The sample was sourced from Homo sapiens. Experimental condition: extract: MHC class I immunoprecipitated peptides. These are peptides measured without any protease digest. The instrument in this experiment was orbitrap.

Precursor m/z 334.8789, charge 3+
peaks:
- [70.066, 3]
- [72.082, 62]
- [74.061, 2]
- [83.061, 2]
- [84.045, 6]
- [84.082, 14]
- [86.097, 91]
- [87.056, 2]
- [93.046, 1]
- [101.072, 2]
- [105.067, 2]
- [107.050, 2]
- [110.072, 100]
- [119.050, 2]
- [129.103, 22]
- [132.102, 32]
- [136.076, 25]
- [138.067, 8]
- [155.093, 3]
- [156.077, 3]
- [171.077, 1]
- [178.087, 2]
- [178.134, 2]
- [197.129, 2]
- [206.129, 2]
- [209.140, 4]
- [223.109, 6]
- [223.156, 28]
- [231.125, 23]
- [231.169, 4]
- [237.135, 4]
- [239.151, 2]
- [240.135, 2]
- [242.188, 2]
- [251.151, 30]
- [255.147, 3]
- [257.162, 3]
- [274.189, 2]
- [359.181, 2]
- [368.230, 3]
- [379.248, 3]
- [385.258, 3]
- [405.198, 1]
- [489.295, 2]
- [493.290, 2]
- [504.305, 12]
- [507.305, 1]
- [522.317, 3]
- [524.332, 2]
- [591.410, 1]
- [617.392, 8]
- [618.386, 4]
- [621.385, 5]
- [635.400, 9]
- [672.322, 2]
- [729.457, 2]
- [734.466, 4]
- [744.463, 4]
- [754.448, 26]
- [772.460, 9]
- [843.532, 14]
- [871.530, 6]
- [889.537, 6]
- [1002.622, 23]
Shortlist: {"HLKQKHVL": "99%"}
Theoretical neutral mass: 1001.6134 Da
Precursor error: +1.4 ppm
Cleavages seen: 6 of 7
Taxon: Homo sapiens
Neutral mass: 1001.615 Da
Labelled peaks: 72.082 -> Imm-V; 84.045 -> Imm-Q-NH3; 84.082 -> Imm-K-NH3; 86.097 -> Imm-L/I; 101.072 -> Imm-Q; 110.072 -> Imm-H; 132.102 -> y_1; 209.140 -> internal HV-CO; 223.156 -> a_2; 231.169 -> y_2; 237.135 -> internal HV; 242.188 -> internal LK; 251.151 -> b_2; 257.162 -> internal KQ; 368.230 -> y_3; 379.248 -> b_3; 385.258 -> internal KQK; 489.295 -> b_4-H2O; 493.290 -> internal QKHV; 507.305 -> b_4; 522.317 -> internal KQKH; 617.392 -> b_5-H2O; 635.400 -> b_5; 744.463 -> a_6; 754.448 -> b_6-H2O; 772.460 -> b_6; 843.532 -> a_7; 871.530 -> b_7; 1002.622 -> prec